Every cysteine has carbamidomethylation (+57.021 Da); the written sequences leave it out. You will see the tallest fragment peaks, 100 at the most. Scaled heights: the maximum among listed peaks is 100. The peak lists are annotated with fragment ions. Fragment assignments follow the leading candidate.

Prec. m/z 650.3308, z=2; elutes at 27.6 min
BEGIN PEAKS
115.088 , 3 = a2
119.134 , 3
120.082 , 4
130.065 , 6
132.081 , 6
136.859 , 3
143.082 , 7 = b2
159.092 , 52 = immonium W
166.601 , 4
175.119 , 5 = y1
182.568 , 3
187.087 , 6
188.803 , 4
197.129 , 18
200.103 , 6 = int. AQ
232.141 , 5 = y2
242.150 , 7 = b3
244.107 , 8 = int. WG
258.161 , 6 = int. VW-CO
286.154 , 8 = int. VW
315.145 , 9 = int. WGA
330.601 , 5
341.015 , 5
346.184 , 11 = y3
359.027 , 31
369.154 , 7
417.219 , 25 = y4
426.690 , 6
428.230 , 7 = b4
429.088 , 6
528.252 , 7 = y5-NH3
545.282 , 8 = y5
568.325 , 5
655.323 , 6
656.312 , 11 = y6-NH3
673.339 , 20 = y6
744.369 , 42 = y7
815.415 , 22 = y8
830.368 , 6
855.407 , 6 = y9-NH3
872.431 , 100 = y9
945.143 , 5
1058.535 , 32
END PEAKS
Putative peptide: AAVWGAAQQANGR [firm]
PTMs: none
Formula: C55H86N20O17
Calculated monoisotopic mass: 1298.6480 Da
Precursor error: -0.7 ppm
Backbone bonds with an ion: 11 of 12
Species: Homo sapiens
Observed mass: 1298.647 Da

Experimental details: The sample was taken from Homo sapiens. Fragmentation method: HCD.